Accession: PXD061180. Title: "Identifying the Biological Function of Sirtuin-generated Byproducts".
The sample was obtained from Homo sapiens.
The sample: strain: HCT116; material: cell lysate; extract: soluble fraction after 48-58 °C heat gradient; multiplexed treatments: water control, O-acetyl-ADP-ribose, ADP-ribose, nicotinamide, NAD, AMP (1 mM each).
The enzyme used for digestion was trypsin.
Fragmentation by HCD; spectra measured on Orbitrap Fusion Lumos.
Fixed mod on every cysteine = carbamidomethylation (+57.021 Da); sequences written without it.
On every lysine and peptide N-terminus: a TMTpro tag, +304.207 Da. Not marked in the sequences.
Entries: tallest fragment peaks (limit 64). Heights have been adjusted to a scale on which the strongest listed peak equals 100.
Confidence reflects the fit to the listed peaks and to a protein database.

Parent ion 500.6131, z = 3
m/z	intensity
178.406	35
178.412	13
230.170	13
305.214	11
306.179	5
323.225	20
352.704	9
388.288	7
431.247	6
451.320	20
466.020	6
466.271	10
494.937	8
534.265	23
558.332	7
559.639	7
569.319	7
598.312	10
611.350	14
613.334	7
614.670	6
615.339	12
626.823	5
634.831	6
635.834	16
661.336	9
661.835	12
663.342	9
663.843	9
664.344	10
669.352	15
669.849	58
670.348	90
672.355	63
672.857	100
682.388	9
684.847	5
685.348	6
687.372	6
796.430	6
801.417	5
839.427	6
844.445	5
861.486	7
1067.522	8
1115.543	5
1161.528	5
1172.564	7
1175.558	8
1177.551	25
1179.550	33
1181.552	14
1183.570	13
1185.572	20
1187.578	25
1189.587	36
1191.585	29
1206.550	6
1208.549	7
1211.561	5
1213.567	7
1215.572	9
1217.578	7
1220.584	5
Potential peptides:
#1 RNENACK (prob. 0.90)
Formula: C49[13C]14H108N16[15N]4O19S
Theoretical neutral mass: 1498.8171 Da
Error: +0.2 ppm
Cleavages seen: 4 of 6
From protein: Aspartyl/asparaginyl beta-hydroxylase (ASPH, Q12797)
Taxon: Homo sapiens
Neutral mass: 1498.817 Da
Fragment ions:
- 451.320: y1
- 611.350: y2
- 305.214: tag ion
- 682.388: y3
- 352.704: b3++
- 494.937: precursor-NH3+++
- 558.332: b2-NH3
- 796.430: y4
- 687.372: b3-NH3
- 306.179: y2++
- 801.417: b4-NH3